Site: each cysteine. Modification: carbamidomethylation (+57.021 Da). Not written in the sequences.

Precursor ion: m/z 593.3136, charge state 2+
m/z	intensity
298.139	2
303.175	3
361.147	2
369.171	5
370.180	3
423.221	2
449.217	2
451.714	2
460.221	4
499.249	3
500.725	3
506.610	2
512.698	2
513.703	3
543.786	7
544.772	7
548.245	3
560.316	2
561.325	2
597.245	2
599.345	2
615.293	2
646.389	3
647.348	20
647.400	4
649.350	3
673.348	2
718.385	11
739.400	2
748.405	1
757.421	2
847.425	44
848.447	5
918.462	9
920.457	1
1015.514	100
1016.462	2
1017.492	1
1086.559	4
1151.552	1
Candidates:
- VAPAEASSNLAR (prob. 0.99)
Elemental formula: C49H84N16O18 | Calculated mass: 1184.6149 Da | Share of listed intensity explained: 71% | Backbone bonds with an ion: 7 of 11 | Protein: Glutamyl-tRNA(Gln) amidotransferase subunit A (gatA, B8GZJ5) | Position in protein: 315-326 | Organism: Caulobacter vibrioides | Observed mass: 1184.613 Da | Specificity: one end was not made by the enzyme | Order not fixed by the main ion series: S8-R12
Peaks accounted for: 1015.514 [y10]; 847.425 [y8]; 647.348 [y6]; 718.385 [y7]; 918.462 [y9]; 543.786 [y11^2]; 1086.559 [y11]; 499.249 [y10-H2O^2]; 298.139 [int(PAE)]; 560.316 [y5]

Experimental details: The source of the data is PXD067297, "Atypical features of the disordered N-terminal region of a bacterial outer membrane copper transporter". The biological source of the sample is Caulobacter vibrioides NA1000. Experimental condition: strain: NA1000; medium: PYE. Digestion: trypsin. The mass spectrometer was timsTOF Pro.